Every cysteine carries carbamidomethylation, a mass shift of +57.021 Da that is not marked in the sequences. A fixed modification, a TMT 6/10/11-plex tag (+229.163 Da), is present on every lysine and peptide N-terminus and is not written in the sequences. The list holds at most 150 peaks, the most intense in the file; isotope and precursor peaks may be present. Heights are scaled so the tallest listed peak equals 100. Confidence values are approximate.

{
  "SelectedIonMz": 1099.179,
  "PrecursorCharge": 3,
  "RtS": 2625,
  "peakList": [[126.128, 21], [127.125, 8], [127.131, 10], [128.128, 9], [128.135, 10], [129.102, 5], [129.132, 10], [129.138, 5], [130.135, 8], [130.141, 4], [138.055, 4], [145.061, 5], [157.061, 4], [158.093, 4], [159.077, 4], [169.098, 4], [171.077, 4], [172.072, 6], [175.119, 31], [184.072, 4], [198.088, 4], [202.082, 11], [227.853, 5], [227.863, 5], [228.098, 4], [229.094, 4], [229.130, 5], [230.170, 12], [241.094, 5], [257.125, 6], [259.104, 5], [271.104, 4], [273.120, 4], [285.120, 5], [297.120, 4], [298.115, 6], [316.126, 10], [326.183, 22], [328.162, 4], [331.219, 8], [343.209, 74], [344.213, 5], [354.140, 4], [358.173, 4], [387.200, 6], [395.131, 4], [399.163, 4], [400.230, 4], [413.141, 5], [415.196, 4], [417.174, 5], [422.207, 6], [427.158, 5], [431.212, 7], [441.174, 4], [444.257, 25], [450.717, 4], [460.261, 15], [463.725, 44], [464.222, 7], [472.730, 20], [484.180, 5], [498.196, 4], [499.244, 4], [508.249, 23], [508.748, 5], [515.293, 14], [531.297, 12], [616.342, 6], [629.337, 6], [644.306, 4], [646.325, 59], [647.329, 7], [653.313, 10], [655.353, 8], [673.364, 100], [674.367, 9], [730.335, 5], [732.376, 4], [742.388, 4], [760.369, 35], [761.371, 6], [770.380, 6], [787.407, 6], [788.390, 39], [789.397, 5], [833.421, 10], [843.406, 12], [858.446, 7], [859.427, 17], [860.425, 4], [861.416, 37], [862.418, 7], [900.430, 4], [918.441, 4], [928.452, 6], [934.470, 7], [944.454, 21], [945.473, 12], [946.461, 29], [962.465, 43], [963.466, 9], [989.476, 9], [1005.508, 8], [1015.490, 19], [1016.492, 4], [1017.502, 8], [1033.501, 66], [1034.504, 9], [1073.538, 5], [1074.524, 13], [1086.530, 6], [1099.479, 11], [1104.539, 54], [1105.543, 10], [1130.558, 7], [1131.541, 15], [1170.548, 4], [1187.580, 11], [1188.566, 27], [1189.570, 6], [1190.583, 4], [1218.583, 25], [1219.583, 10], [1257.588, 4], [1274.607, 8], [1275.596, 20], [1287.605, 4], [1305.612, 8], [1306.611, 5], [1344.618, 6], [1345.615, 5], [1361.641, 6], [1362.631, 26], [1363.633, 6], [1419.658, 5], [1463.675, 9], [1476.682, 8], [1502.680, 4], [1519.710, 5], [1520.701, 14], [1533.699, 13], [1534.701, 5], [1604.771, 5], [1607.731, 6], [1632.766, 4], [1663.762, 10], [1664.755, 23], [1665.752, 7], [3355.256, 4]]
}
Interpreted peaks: 175.119 = y1 +R, 343.209 = y3 +PA, 444.257 = y4 +T, 515.293 = y5 +A, 616.342 = y6 +T, 673.364 = y7 +G, 787.407 = y8 +N, 858.446 = y9 +A, 945.473 = y10 +S, 1073.538 = y12 +GA, 1130.558 = y13 +G, 1187.580 = y14 +G, 1274.607 = y15 +S, 1361.641 = y16 +S, 1519.710 = y18 +GT, 1663.762 = y20 +GS, 331.219 = b1 +T, 460.261 = b2 +E, 531.297 = b3 +A, 646.325 = b4 +D, 760.369 = b5 +N, 861.416 = b6 +T, 962.465 = b7 +T, 1033.501 = b8 +A, 1104.539 = b9 +A, 1218.583 = b10 +N, 1305.612 = b11 +S, 1362.631 = b12 +G, 1419.658 = b13 +G, 1476.682 = b14 +G, 1533.699 = b15 +G, 1632.766 = b16 +V, 158.093 = y1-17, 229.130 = y2-17, 326.183 = y3-17, 655.353 = y7-18, 770.380 = y8-17, 928.452 = y10-17, 1170.548 = y14-17, 1257.588 = y15-17, 1502.680 = y18-17, 843.406 = b6-18, 944.454 = b7-18, 1015.490 = b8-18, 1086.530 = b9-18, 1287.605 = b11-18, 1344.618 = b12-18, 732.376 = a5, 833.421 = a6, 934.470 = a7, 1005.508 = a8, 1190.583 = a10, 1604.771 = a16, 145.061 = int SG, 159.077 = int GT, 169.098 = int PA, 172.072 = int NG, 184.072 = int NS-18, 202.082 = int NS, 229.094 = int GGGG, 241.094 = int NSG-18, 257.125 = int AAN, 259.104 = int NSG, 273.120 = int ANS, 316.126 = int NSGG, 358.173 = int TAAN, 230.170 = whole tag, 126.128 = reporter ion, 127.125 = reporter ion, 127.131 = reporter ion, 128.128 = reporter ion, 128.135 = reporter ion, 129.132 = reporter ion, 129.138 = reporter ion, 130.135 = reporter ion, 130.141 = reporter ion, 344.213 = y3 M+1, 647.329 = b4 M+1, 674.367 = y7 M+1, 761.371 = b5 M+1, 862.418 = b6 M+1, 963.466 = b7 M+1, 1016.492 = b8-18 M+1, 1034.504 = b8 M+1, 1105.543 = b9 M+1, 1219.583 = b10 M+1, 1306.611 = b11 M+1, 1345.615 = b12-18 M+1, 1363.633 = b12 M+1, 1534.701 = b15 M+1
Proposed peptides:
1. TEADNTTAANSGGGGVGSGTSSGGGASANGTATPAR | very strong, 99%
Theoretical neutral mass: 3294.5148 Da
Matched intensity: 69%
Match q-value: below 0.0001
Precursor neutral mass: 3294.515 Da
Order not shown by the fragments: G17-S18, G19-T20, G25-A26, P34-A35

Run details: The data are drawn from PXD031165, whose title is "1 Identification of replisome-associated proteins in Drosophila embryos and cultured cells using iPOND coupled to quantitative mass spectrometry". Derived from Drosophila melanogaster. Sample conditions: extract: iPOND streptavidin pull-down of EdU-labelled nascent chromatin; multiplexed conditions: EdU pulse and thymidine chase replicates. Proteolysis: trypsin. Fragmentation mode: HCD.